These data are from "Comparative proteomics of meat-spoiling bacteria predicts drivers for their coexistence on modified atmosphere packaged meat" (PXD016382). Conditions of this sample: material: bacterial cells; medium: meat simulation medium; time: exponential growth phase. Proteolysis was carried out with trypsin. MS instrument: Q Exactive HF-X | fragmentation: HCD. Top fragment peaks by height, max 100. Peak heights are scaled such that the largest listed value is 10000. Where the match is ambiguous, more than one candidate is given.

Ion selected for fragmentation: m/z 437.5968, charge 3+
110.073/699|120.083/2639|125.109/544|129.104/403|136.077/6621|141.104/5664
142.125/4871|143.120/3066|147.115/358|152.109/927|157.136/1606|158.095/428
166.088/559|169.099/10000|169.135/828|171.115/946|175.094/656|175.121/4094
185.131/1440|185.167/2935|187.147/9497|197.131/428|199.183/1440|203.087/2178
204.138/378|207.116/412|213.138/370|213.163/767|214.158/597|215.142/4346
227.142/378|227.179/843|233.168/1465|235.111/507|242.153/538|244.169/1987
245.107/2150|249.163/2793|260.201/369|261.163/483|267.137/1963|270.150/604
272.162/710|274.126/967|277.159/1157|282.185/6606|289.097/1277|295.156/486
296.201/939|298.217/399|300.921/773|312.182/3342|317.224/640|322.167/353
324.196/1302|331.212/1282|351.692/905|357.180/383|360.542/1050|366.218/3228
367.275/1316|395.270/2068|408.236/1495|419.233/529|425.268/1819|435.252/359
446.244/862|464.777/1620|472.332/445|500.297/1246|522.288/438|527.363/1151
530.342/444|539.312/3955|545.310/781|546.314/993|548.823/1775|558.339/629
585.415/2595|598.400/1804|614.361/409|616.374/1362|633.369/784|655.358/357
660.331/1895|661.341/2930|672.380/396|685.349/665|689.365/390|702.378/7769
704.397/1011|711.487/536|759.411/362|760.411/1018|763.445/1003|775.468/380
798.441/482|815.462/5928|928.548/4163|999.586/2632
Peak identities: 175.121 = y1+ +R; 312.182 = y2+ +H; 425.268 = y3+ +I; 213.138 = y3++; 539.312 = y4+ +N; 702.378 = y5+ +Y; 351.692 = y5++; 815.462 = y6+ +L; 408.236 = y6++; 928.548 = y7+ +L; 464.777 = y7++; 500.297 = y8++ +A; 548.823 = y9++ +P; 366.218 = y9+++; 215.142 = b2+ +IT; 158.095 = y1-NH3+; 295.156 = y2-NH3+; 522.288 = y4-NH3+; 685.349 = y5-NH3+; 798.441 = y6-NH3+; 197.131 = b2-H2O+; 187.147 = a2+; 270.150 = internal TPA; 282.185 = internal PAL; 298.217 = internal ALL; 395.270 = internal PALL; 672.380 = internal PALLYN; 110.073 = Imm-H; 136.077 = Imm-Y
Peptide: ITPALLYNIHR [secure]
Modified residues: none | Monoisotopic mass: 1309.7507 Da | Precursor error: +13.6 ppm | Explained intensity: 45% | Bonds covered: 9 of 10 | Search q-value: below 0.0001
Another precursor seems to contribute: YLAPILGK [z=2] - 147.115 = y1+; 204.138 = y2+; 277.159 = b2+; 317.224 = y3+; 527.363 = y5+; 558.339 = b5+; 598.400 = y6+; 711.487 = y7+